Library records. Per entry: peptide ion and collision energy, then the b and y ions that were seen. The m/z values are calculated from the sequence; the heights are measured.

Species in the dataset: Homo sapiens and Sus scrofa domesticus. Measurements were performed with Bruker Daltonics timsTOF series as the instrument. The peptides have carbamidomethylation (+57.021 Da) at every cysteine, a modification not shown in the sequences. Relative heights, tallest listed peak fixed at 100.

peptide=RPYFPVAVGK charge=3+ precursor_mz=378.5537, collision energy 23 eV
204.134 51 y2
254.161 21 b2
285.684 35 y6^2
303.203 37 y3
374.240 59 y4
416.229 22 b7^2
417.224 100 b3
473.308 27 y5
494.274 22 b9^2
564.293 92 b4
570.361 94 y6
760.414 41 b6
831.451 29 b7

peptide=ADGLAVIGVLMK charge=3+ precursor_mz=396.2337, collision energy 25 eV
278.153 61 y2
357.177 82 b4
391.237 40 y3
428.214 52 b5
490.306 37 y4
527.282 69 b6
547.327 99 y5
660.411 100 y6
759.480 43 y7
830.517 23 y8

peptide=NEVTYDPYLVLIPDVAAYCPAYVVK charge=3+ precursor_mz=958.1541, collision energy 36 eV
343.161 95 b3
345.250 88 y3
444.209 64 b4
607.272 12 b5
676.403 86 y6
722.299 25 b6
726.863 84 y13^2
783.405 62 y14^2
836.433 47 y7
982.415 100 b8
999.497 69 y8
1070.534 67 y9
1076.082 69 y19^2
1095.499 89 b9
1141.571 28 y10
1194.568 11 b10
1420.736 64 b12
1452.719 40 y13

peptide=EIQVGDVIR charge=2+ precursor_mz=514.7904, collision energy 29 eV
243.134 27 b2
288.203 27 y2
387.271 24 y3
470.261 23 b4
502.298 23 y4
559.320 100 y5
658.388 47 y6
741.378 10 b7
786.447 27 y7
899.531 26 y8